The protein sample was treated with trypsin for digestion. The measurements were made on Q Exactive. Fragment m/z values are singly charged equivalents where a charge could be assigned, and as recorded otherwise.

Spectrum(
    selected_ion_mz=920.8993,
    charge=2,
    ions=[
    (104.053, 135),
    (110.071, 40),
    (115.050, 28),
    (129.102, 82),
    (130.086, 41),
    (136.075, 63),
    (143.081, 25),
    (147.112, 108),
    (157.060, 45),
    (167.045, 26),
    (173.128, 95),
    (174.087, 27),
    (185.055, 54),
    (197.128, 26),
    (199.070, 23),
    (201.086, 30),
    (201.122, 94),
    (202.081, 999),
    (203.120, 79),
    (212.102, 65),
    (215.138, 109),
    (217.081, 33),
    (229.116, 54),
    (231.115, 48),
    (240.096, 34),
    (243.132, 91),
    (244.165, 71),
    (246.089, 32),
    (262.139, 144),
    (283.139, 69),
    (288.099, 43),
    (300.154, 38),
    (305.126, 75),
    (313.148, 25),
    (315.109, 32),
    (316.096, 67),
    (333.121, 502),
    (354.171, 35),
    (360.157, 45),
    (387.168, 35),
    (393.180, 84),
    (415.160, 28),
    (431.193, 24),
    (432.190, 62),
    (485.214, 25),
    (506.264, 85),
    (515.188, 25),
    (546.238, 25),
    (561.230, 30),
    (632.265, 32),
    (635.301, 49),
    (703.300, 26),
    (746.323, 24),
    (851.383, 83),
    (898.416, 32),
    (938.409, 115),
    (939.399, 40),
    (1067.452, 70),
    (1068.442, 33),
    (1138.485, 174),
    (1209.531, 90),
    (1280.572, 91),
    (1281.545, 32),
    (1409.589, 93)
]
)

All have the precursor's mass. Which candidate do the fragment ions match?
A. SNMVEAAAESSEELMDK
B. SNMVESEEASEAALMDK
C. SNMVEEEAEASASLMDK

Best fit: A

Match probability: 99%
Peak labels:
M immonium 104.053
y(1)-18 129.102
y(1)-17 130.086
internal-AA 143.081
y(1) 147.112
a(2) 174.087
b(2)-17 185.055
internal-ES-18 199.070
internal-EA 201.086
internal-VE-28 201.122
b(2) 202.081
internal-MV-28 203.120
internal-EL-28 215.138
internal-ES 217.081
internal-VE 229.116
internal-MV 231.115
internal-EL 243.132
internal-NM 246.089
y(2) 262.139
internal-VEA 300.154
a(3) 305.126
b(3)-18 315.109
b(3)-17 316.096
b(3) 333.121
internal-MVE 360.157
y(3) 393.180
b(4)-17 415.160
internal-MVEA 431.193
b(4) 432.190
y(4) 506.264
b(5) 561.230
b(6) 632.265
y(5) 635.301
b(7) 703.300
y(14)-17^2 746.323
y(7) 851.383
y(8) 938.409
y(9) 1067.452
y(10) 1138.485
y(11) 1209.531
y(12) 1280.572
y(13) 1409.589